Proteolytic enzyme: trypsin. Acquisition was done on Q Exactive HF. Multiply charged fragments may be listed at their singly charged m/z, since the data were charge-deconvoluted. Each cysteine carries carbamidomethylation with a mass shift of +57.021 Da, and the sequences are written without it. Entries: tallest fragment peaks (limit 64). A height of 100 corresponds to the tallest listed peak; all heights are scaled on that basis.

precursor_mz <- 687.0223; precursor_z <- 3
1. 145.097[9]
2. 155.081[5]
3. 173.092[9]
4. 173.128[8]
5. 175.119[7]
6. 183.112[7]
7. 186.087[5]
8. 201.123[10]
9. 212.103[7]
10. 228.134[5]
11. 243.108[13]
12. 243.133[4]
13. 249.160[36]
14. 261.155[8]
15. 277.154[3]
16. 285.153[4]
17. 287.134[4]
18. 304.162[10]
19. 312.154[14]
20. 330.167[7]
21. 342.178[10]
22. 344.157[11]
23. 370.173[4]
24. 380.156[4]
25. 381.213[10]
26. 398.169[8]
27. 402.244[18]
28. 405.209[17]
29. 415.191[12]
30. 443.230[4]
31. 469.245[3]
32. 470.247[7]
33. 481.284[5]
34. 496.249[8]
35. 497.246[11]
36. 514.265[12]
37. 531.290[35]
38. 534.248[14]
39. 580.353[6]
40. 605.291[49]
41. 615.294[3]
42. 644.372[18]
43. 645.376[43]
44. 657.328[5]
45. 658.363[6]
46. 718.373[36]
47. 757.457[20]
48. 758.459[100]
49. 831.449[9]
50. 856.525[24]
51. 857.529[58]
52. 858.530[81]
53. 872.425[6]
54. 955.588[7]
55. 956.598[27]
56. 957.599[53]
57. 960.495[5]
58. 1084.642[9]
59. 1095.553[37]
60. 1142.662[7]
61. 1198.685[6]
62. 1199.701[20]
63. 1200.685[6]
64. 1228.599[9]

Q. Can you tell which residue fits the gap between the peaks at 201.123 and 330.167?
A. The residue matching the gap of 129.044 is glutamate (E), residue mass 129.043.

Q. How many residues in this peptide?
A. Number of residues: 19.

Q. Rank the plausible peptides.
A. LSELEGKDINELIAEGSNK, probability 0.99

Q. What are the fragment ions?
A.
a2: 173.128
b2-H2O: 183.112
b2: 201.123
y2: 261.155
b3-H2O: 312.154
b3: 330.167
y4: 405.209
y5: 534.248
y6: 605.291
y7: 718.373
y8: 831.449
b8: 872.425
y9: 960.495
b11: 1228.599

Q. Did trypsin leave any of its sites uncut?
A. The enzyme failed to cut after K7, giving a count of 1.

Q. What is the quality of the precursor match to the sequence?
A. m/z (calc) = 687.0233; error = -1.5 ppm.

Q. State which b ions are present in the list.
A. b2, b3, b8 and b11.